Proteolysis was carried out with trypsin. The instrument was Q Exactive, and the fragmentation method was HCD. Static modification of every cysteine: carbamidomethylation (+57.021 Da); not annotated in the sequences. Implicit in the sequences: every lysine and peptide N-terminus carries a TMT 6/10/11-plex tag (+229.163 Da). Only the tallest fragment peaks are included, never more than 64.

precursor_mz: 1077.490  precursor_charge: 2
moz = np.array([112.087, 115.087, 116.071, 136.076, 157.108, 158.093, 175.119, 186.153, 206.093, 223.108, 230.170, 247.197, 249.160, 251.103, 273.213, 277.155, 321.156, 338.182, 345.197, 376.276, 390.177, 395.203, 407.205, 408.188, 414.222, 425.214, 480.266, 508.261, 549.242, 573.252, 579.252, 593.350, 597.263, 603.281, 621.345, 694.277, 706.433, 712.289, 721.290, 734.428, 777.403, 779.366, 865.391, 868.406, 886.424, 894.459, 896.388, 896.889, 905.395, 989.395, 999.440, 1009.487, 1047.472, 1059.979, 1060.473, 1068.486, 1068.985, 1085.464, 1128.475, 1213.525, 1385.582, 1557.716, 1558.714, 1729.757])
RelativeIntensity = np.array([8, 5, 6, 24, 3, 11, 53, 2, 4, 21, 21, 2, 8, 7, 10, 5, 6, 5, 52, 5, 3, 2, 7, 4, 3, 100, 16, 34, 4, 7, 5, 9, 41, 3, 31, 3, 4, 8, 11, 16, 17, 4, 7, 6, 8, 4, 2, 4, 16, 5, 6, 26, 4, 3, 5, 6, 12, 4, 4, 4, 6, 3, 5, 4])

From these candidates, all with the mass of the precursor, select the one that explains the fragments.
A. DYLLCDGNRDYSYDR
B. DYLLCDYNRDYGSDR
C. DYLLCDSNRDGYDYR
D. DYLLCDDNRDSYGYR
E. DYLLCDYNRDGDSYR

E

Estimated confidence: near certain
Interpreted peaks:
112.087 R-NH3 immonium
136.076 Y immonium
157.108 y1-H2O
158.093 y1-NH3
175.119 y1
223.108 int(SY-CO)
230.170 intact tag
249.160 int(YL-CO)
251.103 int(SY)
277.155 int(YL)
321.156 y2-NH3
338.182 y2
345.197 b1
407.205 y3-H2O
408.188 y3-NH3
425.214 y3
480.266 a2
508.261 b2
549.242 int(DYNR)
573.252 y9 2+
579.252 y5-H2O
593.350 a3
597.263 y5
621.345 b3
694.277 y6-H2O
706.433 a4
712.289 y6
734.428 b4
779.366 b10 2+
865.391 b12 2+
894.459 b5
896.388 y14-H2O 2+
896.889 y14-NH3 2+
905.395 y14 2+
1009.487 b6
1068.486 parent-H2O 2+
1068.985 parent-NH3 2+
1128.475 y9-NH3
1557.716 b10
1558.714 b10 isotope
1729.757 b12